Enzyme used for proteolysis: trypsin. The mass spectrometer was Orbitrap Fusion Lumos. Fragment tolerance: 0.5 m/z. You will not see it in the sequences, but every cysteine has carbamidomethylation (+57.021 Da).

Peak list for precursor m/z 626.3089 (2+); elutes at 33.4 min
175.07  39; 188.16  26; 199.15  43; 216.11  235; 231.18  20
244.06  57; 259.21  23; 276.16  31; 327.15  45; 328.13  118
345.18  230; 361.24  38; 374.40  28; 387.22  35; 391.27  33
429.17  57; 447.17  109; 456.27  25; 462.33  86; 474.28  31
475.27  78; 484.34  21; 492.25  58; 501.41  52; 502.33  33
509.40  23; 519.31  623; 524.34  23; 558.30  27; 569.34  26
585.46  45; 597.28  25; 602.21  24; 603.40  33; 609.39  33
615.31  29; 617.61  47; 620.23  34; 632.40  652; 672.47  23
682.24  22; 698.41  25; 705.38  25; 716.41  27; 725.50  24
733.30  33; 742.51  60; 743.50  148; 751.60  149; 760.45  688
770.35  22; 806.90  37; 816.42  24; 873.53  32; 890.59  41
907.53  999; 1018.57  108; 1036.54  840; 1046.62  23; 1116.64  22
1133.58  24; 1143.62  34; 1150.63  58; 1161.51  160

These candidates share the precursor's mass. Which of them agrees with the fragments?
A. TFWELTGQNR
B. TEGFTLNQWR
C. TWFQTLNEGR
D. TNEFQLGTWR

Candidate D.

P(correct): 0.99
Peaks accounted for:
m/z 175.07: y1
m/z 188.16: a2
m/z 199.15: b2-NH3
m/z 216.11: b2
m/z 327.15: b3-H2O
m/z 328.13: b3-NH3
m/z 345.18: b3
m/z 361.24: y2
m/z 462.33: y3
m/z 474.28: b4-H2O
m/z 475.27: b4-NH3
m/z 492.25: b4
m/z 519.31: y4
m/z 602.21: b5-H2O
m/z 615.31: y5-NH3
m/z 620.23: b5
m/z 632.40: y5
m/z 705.38: a6
m/z 716.41: b6-NH3
m/z 733.30: b6
m/z 742.51: y6-H2O
m/z 743.50: y6-NH3
m/z 760.45: y6
m/z 873.53: b8-H2O
m/z 907.53: y7
m/z 1018.57: y8-H2O
m/z 1036.54: y8
m/z 1133.58: y9-NH3
m/z 1150.63: y9